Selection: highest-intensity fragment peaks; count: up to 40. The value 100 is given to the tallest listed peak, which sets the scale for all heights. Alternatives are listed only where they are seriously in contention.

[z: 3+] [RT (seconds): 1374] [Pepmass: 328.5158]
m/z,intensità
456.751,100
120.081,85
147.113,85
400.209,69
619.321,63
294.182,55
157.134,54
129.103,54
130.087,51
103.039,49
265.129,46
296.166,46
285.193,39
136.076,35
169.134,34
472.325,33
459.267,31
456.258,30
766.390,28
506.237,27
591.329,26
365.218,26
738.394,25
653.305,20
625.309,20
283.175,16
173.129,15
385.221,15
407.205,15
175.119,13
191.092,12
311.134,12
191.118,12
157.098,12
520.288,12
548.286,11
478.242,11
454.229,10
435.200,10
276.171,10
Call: AIRDYAFK, probability 0.99
Molecular formula: C46H70N12O12
Calculated mass: 982.5236 Da
Precursor mass error: +2.0 ppm
Bond coverage: 6 of 7
Protein match: 1-phosphatidylinositol 4,5-bisphosphate phosphodiesterase delta-1 (PLCD1, P51178)
Position in protein: 372-379
Species: Homo sapiens
Precursor neutral mass: 982.526 Da
Peak annotations: 120.081 -> F immonium; 129.103 -> y1-H2O+; 130.087 -> y1-NH3+; 136.076 -> Y immonium; 147.113 -> y1+; 157.134 -> a2+; 276.171 -> y2-H2O+; 294.182 -> y2+; 365.218 -> y3+; 385.221 -> internal-IRD; 400.209 -> y6++; 435.200 -> internal-RDY; 456.258 -> b4+; 456.751 -> y7++; 506.237 -> internal-RDYA; 548.286 -> internal-IRDY; 591.329 -> a5+; 619.321 -> b5+

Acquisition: The analysed material came from Homo sapiens. Proteins were subjected to digestion with trypsin. MS/MS fragmentation: HCD.